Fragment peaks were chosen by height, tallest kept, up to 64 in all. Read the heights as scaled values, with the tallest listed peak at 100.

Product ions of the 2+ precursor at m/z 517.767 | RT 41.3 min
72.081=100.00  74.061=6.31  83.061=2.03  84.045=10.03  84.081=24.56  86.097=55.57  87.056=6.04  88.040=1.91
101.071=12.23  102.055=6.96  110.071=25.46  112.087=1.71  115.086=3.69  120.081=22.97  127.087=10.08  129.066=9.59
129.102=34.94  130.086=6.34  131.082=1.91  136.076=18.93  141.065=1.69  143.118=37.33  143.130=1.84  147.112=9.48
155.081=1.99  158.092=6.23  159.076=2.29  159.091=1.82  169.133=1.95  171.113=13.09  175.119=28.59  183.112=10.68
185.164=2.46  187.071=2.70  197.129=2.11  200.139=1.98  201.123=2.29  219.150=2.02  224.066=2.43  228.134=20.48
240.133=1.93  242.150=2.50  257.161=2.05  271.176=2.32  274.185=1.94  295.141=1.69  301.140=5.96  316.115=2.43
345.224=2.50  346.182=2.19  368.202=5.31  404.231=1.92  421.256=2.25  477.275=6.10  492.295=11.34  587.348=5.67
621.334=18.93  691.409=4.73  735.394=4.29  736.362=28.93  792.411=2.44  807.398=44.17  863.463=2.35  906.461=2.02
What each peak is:
- 72.081: immonium V
- 807.398: y7
- 143.118: AV-CO internal
- 736.362: y6
- 175.119: y1
- 120.081: immonium F
- 228.134: b3
- 621.334: y5
- 171.113: AV internal
- 101.071: a2
- 492.295: y4
- 84.045: immonium E-H2O
- 129.066: b2
- 102.055: immonium E
- 158.092: y1-NH3
- 187.071: AD internal
- 242.150: AVA internal
- 316.115: ADE internal
- 159.076: AD-CO internal
- 421.256: y3
- 257.161: y2-NH3
- 906.461: y8
- 200.139: a3
- 274.185: y2
- 404.231: y3-NH3
- 88.040: immonium D
- 112.087: immonium R-NH3
Top candidate: GAVADEAFVR (near certain, 99%)
Modifications: none
Calculated monoisotopic mass: 1033.5193 Da
Share of listed intensity explained: 58%
Protein's organism: Dreissena polymorpha
Neutral mass: 1033.519 Da

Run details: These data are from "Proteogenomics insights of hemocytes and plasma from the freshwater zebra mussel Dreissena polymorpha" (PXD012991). The sample derives from Dreissena polymorpha. The enzyme used for digestion was trypsin. Which instrument? Q Exactive.